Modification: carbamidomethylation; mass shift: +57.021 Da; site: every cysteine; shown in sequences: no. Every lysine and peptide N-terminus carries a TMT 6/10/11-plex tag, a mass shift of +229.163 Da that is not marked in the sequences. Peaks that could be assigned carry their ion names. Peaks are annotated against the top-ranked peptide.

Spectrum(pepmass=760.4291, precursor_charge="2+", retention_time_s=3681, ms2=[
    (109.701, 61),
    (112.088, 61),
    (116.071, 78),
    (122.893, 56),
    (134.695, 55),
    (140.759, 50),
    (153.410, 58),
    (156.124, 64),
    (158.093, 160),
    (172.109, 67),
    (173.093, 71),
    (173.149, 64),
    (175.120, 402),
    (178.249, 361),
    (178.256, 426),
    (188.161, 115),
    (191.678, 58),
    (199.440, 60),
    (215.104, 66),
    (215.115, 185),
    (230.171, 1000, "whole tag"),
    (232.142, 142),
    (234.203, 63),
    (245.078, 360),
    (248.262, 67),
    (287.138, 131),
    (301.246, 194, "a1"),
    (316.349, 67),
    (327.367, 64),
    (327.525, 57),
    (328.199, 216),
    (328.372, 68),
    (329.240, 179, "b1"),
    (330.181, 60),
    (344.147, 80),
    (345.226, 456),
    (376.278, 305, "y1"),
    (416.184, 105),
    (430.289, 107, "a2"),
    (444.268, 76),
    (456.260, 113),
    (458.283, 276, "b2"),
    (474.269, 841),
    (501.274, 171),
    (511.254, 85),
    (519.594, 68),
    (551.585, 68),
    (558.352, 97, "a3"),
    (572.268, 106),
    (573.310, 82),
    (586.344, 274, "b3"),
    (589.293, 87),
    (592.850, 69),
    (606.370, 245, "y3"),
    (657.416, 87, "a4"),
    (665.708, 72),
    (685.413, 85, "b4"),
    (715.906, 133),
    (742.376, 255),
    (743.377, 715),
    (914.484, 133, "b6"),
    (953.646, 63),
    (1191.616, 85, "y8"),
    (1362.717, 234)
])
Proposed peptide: VEQVNDTEK
Match confidence: 98%
Modified residues: only the fixed ones
Monoisotopic mass: 1518.8295 Da
Bonds covered: 6 of 8
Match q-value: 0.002
Protein match: FAD-dependent pyridine nucleotide-disulphide oxidoreductase (Dhaf_3154, B8G1C4)
Residues: 77-85

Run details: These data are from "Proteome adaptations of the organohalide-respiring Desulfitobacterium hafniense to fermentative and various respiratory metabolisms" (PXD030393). Species of origin: Desulfitobacterium hafniense DCB-2. Conditions of this sample: strain: DCB-2; material: cells; extract: OFF-Gel peptide fraction; fraction: 01. Peptides were generated by digestion with trypsin. The mass spectrometer used was Orbitrap Fusion Lumos, with HCD as the fragmentation method.